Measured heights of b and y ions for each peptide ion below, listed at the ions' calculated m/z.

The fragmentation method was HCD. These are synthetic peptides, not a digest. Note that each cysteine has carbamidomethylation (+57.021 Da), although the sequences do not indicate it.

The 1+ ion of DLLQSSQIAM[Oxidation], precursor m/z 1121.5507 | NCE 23
166.0532 1 y1
229.1183 1 b2
237.0903 4 y2
342.2024 4 b3
350.1744 4 y3
470.2609 10 b4
478.2330 14 y4
557.2930 12 b5
565.2650 14 y5
644.3250 9 b6
652.2971 19 y6
772.3835 38 b7
780.3557 15 y7
885.4677 100 b8
893.4397 9 y8
956.5048 42 b9
1006.5237 1 y9

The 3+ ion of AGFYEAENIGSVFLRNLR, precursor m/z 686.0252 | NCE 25
175.1190 2 y1
276.1343 23 b3
288.2030 2 y2
439.1976 8 b4
531.3143 12 y9^2
568.2402 5 b5
587.8564 2 y10^2
644.8779 14 y11^2
709.3992 38 y12^2
744.9177 77 y13^2
809.4390 100 y14^2
890.9706 74 y15^2
964.5049 4 y16^2
993.0156 5 y17^2

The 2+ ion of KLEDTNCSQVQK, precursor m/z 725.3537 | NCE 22
147.1128 40 y1
242.1863 29 b2
275.1714 53 y2
371.2289 36 b3
374.2398 26 y3
486.2558 81 b4
587.3035 17 b5
588.2717 18 b10^2
589.3304 14 y5
652.3010 19 b11^2
661.3063 65 y11^2
701.3464 13 b6
749.3610 17 y6
861.3771 12 b7
863.4040 22 y7
948.4091 9 b8
964.4517 100 y8
1076.4677 32 b9
1079.4786 47 y9
1175.5361 65 b10
1208.5212 74 y10
1303.5947 53 b11
1321.6052 74 y11

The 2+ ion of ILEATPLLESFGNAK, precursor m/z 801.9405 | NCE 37
147.1128 11 y1
218.1499 9 y2
227.1754 85 b2
332.1928 11 y3
356.2180 34 b3
389.2143 36 y4
427.2551 9 b4
528.3028 3 b5
536.2827 34 y5
538.2928 10 y10^2
623.3148 63 y6
625.3555 3 b6
752.3574 38 y7
865.4414 41 y8
978.5255 15 y9
1075.5782 100 y10
1176.6259 14 y11
1247.6631 9 y12
1376.7056 8 y13

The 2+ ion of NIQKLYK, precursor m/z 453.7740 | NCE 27
147.1128 40 y1
228.1343 28 b2
310.1761 24 y2
356.1928 5 b3
396.7525 30 y6^2
423.2602 22 y3
551.3552 21 y4
597.3719 15 b5
679.4138 100 y5
760.4352 9 b6
792.4978 11 y6

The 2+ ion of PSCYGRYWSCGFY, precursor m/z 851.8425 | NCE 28
182.0812 74 y1
185.0921 76 b2
329.1496 100 y2
345.1227 50 b3
508.1860 15 b4
535.7292 12 b8^2
546.2017 35 y4
579.2453 17 b9^2
633.2337 17 y5
659.2606 17 b10^2
687.7714 85 b11^2
721.3086 59 b6
761.3055 30 b12^2
884.3719 60 b7
1070.4513 94 b8
1138.4774 14 y8
1157.4833 63 b9
1195.4989 86 y9
1317.5139 16 b10
1358.5623 72 y10
1374.5354 96 b11
1518.5929 54 y11
1605.6250 78 y12

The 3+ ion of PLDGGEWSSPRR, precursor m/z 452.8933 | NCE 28
175.1190 3 y1
211.1441 8 b2
214.6400 1 y3^2
258.1561 1 y4^2
301.6721 1 y5^2
326.1711 3 b3
383.1925 1 b4
394.7117 6 y6^2
428.2728 1 y3
440.2140 1 b5
459.2330 1 y7^2
487.7438 2 y8^2
515.3049 1 y4
516.2545 42 y9^2
569.2566 1 b6
573.7679 100 y10^2
591.7805 1 b11^2
602.3369 1 y5
630.3100 60 y11^2
788.4162 1 y6